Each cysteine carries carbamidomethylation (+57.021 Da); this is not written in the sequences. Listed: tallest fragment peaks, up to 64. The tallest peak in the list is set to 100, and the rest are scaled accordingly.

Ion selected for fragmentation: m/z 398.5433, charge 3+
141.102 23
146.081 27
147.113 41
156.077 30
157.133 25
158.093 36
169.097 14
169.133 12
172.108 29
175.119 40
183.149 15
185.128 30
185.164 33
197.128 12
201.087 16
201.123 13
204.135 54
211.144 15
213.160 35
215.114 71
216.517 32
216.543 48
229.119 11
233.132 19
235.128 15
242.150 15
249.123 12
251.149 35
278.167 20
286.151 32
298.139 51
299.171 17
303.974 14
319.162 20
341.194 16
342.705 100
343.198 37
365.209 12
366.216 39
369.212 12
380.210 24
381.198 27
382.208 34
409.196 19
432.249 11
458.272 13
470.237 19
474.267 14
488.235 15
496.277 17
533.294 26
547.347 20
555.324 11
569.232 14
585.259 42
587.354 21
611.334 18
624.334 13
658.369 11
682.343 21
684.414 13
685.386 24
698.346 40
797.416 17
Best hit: PAEVVLDEHGK - 0.99
Calculated mass: 1192.6088 Da
Precursor mass error: -0.6 ppm
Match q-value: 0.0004
Protein match: Serine incorporator 5 (SERINC5, F1N5T9)
Position in protein: 281-291
Organism: Bos taurus
Precursor neutral mass: 1192.608 Da
Order not shown by the fragments: P1-A2
Peak identities: 147.113 y1 +K, 204.135 y2 +G, 341.194 y3 +H, 470.237 y4 +E, 585.259 y5 +D, 698.346 y6 +L, 797.416 y7 +V, 169.097 b2 +PA, 298.139 b3 +E, 496.277 b5 +VV, 141.102 a2

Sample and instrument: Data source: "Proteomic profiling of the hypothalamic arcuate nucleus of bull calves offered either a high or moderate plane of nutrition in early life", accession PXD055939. Taxonomy: Bos taurus. Conditions of this sample: material: hypothalamic arcuate nucleus. The digesting enzyme was trypsin. The peptide ions were fragmented by HCD; the mass spectrometer was Q Exactive HF.